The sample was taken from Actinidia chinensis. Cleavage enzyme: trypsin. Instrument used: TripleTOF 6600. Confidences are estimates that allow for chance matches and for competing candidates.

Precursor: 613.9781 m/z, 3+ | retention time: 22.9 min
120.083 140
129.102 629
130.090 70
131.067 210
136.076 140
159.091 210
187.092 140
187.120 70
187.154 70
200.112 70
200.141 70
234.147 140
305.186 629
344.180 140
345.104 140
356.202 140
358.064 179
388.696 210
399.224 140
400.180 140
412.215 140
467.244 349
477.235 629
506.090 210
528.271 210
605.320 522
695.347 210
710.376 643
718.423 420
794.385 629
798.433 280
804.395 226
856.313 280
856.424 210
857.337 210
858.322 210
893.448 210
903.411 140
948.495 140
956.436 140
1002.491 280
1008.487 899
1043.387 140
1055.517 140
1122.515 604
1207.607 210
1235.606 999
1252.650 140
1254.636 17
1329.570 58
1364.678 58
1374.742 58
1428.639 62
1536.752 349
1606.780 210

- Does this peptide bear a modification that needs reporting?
  The answer is no.

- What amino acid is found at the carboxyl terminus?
  K, lysine.

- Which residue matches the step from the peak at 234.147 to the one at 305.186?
  Observed difference: 71.039. Matching residue: alanine (A). Residue mass: 71.037.

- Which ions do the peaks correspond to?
  234.15 (y2), 305.19 (y3), 477.24 (y5), 605.32 (y6), 718.42 (y7), 467.24 (b3), 794.39 (b6), 893.45 (b7), 1008.49 (b8), 1122.52 (b9), 1235.61 (b10), 1606.78 (b14), 129.10 (y1-H2O), 388.70 (b6-H2O 2+), 120.08 (immonium F), 136.08 (immonium Y)

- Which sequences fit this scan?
  YFRPTEVDNLKGDASK
Reliability: 99%

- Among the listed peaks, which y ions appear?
  y2, y3, y5, y6 and y7.

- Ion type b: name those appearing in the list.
  b3, b6, b7, b8, b9, b10 and b14.